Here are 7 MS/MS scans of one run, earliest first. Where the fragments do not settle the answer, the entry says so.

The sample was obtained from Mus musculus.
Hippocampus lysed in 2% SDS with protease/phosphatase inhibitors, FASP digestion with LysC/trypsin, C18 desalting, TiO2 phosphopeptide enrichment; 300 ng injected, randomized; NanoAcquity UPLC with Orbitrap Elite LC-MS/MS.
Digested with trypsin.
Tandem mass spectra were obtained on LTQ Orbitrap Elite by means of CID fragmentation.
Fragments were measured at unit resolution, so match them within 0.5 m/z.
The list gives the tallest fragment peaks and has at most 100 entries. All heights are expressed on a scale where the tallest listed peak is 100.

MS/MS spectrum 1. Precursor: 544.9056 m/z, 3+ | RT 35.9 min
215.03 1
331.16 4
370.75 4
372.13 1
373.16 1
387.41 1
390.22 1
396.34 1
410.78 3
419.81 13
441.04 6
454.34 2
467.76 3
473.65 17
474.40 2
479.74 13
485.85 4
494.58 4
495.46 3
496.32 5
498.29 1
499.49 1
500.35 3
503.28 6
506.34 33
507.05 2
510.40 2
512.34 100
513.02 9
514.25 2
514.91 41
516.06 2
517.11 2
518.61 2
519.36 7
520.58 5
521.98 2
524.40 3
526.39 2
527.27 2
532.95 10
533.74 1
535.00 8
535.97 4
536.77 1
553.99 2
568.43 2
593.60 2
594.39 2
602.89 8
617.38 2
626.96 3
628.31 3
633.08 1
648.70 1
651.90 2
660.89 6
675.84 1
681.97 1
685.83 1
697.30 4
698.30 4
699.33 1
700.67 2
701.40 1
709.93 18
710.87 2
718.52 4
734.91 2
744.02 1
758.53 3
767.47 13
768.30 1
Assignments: y(3) 331.16; y(7)(2+) 419.81; y(8)(2+) 503.28; y(10)(2+) 617.38; y(12)(2+) 709.93; y(12)(3+) 473.65; y(13)(2+) 767.47; b(6) 628.31; y(7)-H3PO4(2+) 370.75; y(8)-H3PO4(2+) 454.34; y(12)-H3PO4(2+) 660.89; y(13)-H3PO4(2+) 718.52; b(7)-H3PO4 697.30; b(10)-H3PO4(2+) 519.36; b(11)-H3PO4(2+) 602.89; parent-H3PO4(3+) 512.34
Candidates:
* VDGKLDS[+79.9663]PSRS[+79.9663]PSK - fairly high, 85%
* VDGKLDS[+79.9663]PS[+79.9663]RSPSK - very low, 5%
* VDGKLDSPS[+79.9663]RS[+79.9663]PSK - very low, 5%
The fragments leave the site open.
Monoisotopic mass: 1631.6957 Da; Precursor mass error: -0.5 ppm; Intensity explained: 49%; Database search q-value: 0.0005

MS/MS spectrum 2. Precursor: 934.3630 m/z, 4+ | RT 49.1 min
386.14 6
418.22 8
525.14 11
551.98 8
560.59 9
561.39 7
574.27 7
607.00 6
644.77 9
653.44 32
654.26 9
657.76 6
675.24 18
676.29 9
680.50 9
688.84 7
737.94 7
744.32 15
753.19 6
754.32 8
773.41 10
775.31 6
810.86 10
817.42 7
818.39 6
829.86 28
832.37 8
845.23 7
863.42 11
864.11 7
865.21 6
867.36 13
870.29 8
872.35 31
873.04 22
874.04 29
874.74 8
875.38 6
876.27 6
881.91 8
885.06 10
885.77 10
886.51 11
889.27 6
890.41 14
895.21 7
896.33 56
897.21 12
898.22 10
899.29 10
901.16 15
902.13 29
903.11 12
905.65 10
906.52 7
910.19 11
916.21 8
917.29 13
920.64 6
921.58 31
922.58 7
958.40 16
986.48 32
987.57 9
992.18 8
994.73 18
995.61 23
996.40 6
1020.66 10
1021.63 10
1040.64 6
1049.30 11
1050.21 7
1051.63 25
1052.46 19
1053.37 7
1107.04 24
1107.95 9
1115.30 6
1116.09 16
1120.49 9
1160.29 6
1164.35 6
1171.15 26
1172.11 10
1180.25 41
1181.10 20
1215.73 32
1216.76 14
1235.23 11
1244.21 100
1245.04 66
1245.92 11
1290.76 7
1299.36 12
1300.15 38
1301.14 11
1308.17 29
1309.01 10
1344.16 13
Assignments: y(12)(2+) 773.41; y(17)(2+) 1051.63; y(19)(2+) 1180.25; y(20)(2+) 1215.73; y(21)(2+) 1244.21; y(21)(3+) 829.86; y(22)(2+) 1308.17; y(22)(3+) 872.35; y(23)(3+) 896.33; b(3) 418.22; b(5) 675.24; b(7) 863.42; b(9) 1049.30; b(10) 1120.49; b(12)(2+) 653.44; b(16)(2+) 874.04; b(18)(2+) 995.61; b(7)-H2O 845.23; parent-H3PO4(4+) 910.19; b(5) M+1 676.29; b(9) M+1 1050.21
Candidates:
* C[+57.0215]EQEQSTGEAQGAEQLQDAEEEKDDS[+79.9663]NEEENK - high, 99%
Monoisotopic mass: 3733.4330 Da; Precursor mass error: -2.7 ppm; Intensity explained: 36%; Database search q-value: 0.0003

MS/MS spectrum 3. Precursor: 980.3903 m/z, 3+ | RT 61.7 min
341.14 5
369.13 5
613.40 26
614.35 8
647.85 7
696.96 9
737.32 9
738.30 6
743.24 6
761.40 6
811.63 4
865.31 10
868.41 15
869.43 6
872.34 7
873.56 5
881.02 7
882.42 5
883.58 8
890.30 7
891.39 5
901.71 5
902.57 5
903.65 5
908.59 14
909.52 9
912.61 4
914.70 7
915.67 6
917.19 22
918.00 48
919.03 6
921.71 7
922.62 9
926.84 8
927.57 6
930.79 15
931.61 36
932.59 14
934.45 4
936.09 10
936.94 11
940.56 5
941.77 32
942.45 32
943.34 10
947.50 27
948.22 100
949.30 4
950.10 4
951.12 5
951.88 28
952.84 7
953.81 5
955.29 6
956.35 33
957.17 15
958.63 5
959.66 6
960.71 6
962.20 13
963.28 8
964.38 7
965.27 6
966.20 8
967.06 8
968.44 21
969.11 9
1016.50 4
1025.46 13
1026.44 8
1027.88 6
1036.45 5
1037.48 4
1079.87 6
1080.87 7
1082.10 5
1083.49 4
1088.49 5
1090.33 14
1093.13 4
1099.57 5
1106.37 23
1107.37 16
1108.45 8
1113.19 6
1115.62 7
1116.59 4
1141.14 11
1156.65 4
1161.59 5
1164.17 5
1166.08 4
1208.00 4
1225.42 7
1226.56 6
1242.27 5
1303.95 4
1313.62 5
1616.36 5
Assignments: y(3) 341.14; y(7) 737.32; y(8) 868.41; y(11) 1225.42; y(11)(2+) 613.40; y(12)(2+) 696.96; y(16)(2+) 917.19; y(18)(2+) 1025.46; y(19)(2+) 1090.33; b(8) 761.40; b(9) 890.30; b(11) 1106.37; b(19)(2+) 1036.45; b(22)(2+) 1166.08; y(12)-H3PO4(2+) 647.85; y(16)-H2O(2+) 908.59; b(9)-H2O 872.34; b(11)-H2O 1088.49; parent-H3PO4(3+) 948.22; y(8) M+1 869.43; b(11) M+1 1107.37; y(11) M+1 1226.56
Candidates:
* GGSLGC[+57.0215]QTETDPDTQS[+79.9663]PPYMGATS[+79.9663]PPK - medium, 75%
* GGSLGC[+57.0215]QTETDPDTQS[+79.9663]PPYMGAT[+79.9663]SPPK - very low, 10%
The fragments leave the site open.

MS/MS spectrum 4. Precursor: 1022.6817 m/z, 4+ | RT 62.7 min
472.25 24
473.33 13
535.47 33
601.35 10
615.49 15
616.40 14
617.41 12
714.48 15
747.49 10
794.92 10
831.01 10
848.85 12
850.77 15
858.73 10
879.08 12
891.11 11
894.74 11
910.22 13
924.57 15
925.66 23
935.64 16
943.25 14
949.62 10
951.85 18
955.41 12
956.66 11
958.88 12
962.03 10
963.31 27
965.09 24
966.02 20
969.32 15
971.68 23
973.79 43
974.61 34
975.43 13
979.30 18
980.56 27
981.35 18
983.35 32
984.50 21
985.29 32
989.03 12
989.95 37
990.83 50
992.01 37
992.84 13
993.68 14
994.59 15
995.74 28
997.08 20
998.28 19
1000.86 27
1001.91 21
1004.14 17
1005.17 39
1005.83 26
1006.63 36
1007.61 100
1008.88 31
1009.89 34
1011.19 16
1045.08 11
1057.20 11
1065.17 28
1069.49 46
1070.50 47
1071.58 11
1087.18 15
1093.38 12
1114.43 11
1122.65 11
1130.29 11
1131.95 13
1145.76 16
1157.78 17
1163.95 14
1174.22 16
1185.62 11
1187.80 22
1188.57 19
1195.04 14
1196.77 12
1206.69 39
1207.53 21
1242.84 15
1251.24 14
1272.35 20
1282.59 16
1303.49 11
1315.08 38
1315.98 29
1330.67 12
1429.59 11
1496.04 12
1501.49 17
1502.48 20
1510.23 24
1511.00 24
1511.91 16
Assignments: y(4) 472.25; y(5) 601.35; y(6) 714.48; y(9) 1069.49; y(9)(2+) 535.47; y(18)(2+) 1045.08; y(21)(2+) 1196.77; b(9) 969.32; b(12) 1282.59; b(20)(2+) 1065.17; b(21)(2+) 1093.38; b(24)(2+) 1251.24
Candidates:
* ETEVS[+79.9663]KGSAESPDEGITTTEGEGEC[+57.0215]EQTPEELEPVEK - very low, 35%
* ETEVSKGSAES[+79.9663]PDEGITTTEGEGEC[+57.0215]EQTPEELEPVEK - very low, 30%
* ETEVSKGS[+79.9663]AESPDEGITTTEGEGEC[+57.0215]EQTPEELEPVEK - very low, 20%
* ET[+79.9663]EVSKGSAESPDEGITTTEGEGEC[+57.0215]EQTPEELEPVEK - very low, 15%
The fragments leave the site open.

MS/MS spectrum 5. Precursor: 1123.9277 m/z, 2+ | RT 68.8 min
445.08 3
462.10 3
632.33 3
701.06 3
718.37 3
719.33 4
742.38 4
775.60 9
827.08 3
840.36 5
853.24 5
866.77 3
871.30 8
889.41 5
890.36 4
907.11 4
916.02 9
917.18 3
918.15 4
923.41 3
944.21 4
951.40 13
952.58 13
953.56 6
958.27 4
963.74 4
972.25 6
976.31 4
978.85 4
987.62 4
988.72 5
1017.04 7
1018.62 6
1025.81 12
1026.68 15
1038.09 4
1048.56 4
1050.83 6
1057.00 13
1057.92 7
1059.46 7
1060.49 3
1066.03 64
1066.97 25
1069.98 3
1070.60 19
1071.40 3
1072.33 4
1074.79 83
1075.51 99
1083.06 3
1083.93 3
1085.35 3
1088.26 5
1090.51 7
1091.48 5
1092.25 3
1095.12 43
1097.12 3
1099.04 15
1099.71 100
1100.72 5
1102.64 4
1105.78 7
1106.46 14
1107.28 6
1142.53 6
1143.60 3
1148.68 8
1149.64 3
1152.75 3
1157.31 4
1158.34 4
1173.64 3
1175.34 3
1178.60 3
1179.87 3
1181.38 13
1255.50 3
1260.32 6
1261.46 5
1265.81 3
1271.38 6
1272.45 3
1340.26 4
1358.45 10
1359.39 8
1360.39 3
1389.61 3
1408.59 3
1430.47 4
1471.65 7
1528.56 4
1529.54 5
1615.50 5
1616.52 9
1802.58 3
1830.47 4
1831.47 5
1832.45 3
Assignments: y(3) 445.08; y(6) 840.36; y(8) 1070.60; y(9) 1157.31; y(10) 1271.38; y(11) 1358.45; y(12) 1471.65; y(13) 1528.56; y(14) 1615.50; y(16)(2+) 916.02; b(6) 632.33; b(7) 719.33; b(9) 889.41; b(11) 1090.51; y(6)-H3PO4 742.38; y(7)-H2O 951.40; y(9)-H3PO4 1059.46; y(10)-H3PO4 1173.64; b(14)-H2O 1389.61; y(7)-H3PO4 or b(9)-H2O 871.30; parent-H3PO4(2+) 1074.79; b(9) M+1 890.36; y(9)-H3PO4 M+1 1060.49; y(8) M+1 1071.40; b(11) M+1 1091.48; y(10) M+1 1272.45; y(11) M+1 1359.39; y(13) M+1 1529.54
Candidates:
* GDMISQSGLSNSTES[+79.9663]LDS[+79.9663]MK - high, 98%
Monoisotopic mass: 2245.8521 Da; Precursor mass error: -5.0 ppm; Intensity explained: 27%

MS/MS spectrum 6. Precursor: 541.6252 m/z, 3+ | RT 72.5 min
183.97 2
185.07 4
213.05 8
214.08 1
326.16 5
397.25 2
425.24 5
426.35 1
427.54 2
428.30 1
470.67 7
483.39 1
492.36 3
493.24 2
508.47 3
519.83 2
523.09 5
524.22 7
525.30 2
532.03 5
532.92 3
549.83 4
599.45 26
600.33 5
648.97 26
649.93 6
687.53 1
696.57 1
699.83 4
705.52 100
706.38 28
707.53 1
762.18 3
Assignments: y(8)(2+) 492.36; y(9)(2+) 549.83; y(10)(2+) 599.45; y(11)(2+) 648.97; y(12)(2+) 705.52; y(12)(3+) 470.67; b(2) 213.05; b(3) 326.16; b(4) 425.24; b(5) 524.22; a(2) 185.07; b(4) M+1 426.35; b(5) M+1 525.30
Candidates:
* VLLVVDEPHTDWAK isolated at M+1 - fairly high, 90%
Monoisotopic mass: 1620.8512 Da; Intensity explained: 71%

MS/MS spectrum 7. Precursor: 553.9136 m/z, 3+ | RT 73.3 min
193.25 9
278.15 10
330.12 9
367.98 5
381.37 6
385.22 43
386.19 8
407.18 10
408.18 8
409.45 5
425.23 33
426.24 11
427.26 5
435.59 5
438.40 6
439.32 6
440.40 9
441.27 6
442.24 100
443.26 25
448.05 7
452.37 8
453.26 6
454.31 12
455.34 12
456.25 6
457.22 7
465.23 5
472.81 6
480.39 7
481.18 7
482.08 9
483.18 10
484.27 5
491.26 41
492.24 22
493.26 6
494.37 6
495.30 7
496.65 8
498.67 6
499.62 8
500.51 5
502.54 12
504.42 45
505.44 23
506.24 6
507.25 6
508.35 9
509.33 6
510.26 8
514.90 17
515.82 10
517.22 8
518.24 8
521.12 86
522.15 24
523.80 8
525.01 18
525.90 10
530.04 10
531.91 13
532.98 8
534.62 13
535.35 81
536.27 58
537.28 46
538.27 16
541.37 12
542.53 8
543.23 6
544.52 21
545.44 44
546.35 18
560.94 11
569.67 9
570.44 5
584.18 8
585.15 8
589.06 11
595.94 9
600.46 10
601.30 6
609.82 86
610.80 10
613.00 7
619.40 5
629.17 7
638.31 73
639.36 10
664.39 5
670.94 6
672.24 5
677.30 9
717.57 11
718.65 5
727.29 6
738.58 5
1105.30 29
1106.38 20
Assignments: y(3) 385.22; y(3)(2+) 193.25; y(4) 442.24; y(5)(2+) 278.15; y(9)(2+) 541.37; y(10)(2+) 569.67; y(11)(2+) 619.40; b(10) 1105.30; b(11)(2+) 609.82; b(12)(2+) 638.31; y(4)-NH3 425.23; b(10)-H3PO4(2+) 504.42; b(11)-H3PO4(2+) or y(10)-H2O(2+) 560.94; parent-H3PO4(3+) 521.12; y(3) M+1 386.19; y(4)-NH3 M+1 426.24; y(4) M+1 443.26; b(10) M+1 1106.38
Candidates:
* TSFSVGS[+79.9663]DDELGPIR - fairly high, 90%
Monoisotopic mass: 1658.7189 Da; Precursor mass error: +0.0 ppm; Intensity explained: 39%